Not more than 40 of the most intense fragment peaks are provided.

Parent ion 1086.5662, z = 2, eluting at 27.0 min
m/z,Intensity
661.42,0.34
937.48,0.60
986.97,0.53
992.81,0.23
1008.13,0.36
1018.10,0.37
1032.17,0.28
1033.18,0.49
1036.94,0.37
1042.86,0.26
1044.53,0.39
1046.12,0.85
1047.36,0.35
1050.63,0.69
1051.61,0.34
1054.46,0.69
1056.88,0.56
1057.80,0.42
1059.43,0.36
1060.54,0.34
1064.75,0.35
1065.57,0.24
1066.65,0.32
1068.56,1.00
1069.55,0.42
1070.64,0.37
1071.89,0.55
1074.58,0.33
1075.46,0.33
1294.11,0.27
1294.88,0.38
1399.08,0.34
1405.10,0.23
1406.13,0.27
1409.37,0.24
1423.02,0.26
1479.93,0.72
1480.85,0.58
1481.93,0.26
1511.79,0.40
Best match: TVNYSKGEKDIYISASQIR, 90%
Modifications: none
Calculated mass: 2171.1222 Da
Precursor mass error: -2.0 ppm
Backbone bonds with an ion: 4 of 18
Order not fixed by the main ion series: T1-K6, G7-D10, Y12-I13, S14-R19
Fragment assignments:
ion	m/z
y6	661.42
y8	937.48
y9	1050.63
y9 isotope	1051.61
y13	1479.93
y13 isotope	1480.85
b13	1511.79

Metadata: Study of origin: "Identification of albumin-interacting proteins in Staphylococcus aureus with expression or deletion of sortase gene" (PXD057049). Species: Staphylococcus aureus. Experimental condition: genotype: wild type; treatment: albumin bait; extract: albumin pull-down. Proteins were proteolysed with trypsin. Fragmentation: CID; instrument: LTQ Orbitrap Elite. Fragment masses are of low resolution, good to about 0.5 m/z.